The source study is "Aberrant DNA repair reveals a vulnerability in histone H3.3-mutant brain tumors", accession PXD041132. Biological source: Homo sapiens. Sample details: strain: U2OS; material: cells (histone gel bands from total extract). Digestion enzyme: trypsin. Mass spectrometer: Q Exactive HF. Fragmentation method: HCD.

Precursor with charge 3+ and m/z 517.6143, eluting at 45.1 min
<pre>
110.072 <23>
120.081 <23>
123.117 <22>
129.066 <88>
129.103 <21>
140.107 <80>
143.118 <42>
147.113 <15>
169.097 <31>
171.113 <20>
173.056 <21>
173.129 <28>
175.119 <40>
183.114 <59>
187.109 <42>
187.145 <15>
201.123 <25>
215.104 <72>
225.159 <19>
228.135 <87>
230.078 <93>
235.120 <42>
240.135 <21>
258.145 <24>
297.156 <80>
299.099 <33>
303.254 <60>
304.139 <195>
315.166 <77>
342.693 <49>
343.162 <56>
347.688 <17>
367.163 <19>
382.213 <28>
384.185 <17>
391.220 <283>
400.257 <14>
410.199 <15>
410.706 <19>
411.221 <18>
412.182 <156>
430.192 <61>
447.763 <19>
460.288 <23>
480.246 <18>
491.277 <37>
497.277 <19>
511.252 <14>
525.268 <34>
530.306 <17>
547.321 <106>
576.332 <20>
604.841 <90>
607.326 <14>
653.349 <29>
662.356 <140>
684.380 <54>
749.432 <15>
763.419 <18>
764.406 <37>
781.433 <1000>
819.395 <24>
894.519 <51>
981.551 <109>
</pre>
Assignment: GAVDGGLSIPHSTK[Propionyl]R
Estimated confidence: high
Formula: C66H111N21O22 | Matched intensity: 73% | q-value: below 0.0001 | Organism: Homo sapiens | Observed mass: 1549.821 Da | Residues whose order the peaks leave open: G1-A2, G6-L7, T13-K14
Labelled peaks:
- Imm-H, 110.072
- b2, 129.066
- int AV-CO, 143.118
- int AV, 171.113
- int DG, 173.056
- int LS-CO, 173.129
- y1, 175.119
- int LS-H2O, 183.114
- int VD-CO, 187.109
- int LS, 201.123
- int VD, 215.104
- b3, 228.135
- int DGG, 230.078
- int PH, 235.120
- int GLS-H2O, 240.135
- int GLS, 258.145
- a4, 315.166
- y5²⁺, 342.693
- b4, 343.162
- y6-H2O²⁺, 382.213
- y6²⁺, 391.220
- y7²⁺, 447.763
- y3, 460.288
- y8²⁺, 491.277
- y4, 547.321
- y10²⁺, 576.332
- y11²⁺, 604.841
- y12-H2O²⁺, 653.349
- y12²⁺, 662.356
- y5, 684.380
- y6-H2O, 763.419
- y6-NH3, 764.406
- y6, 781.433
- y7, 894.519
- y8, 981.551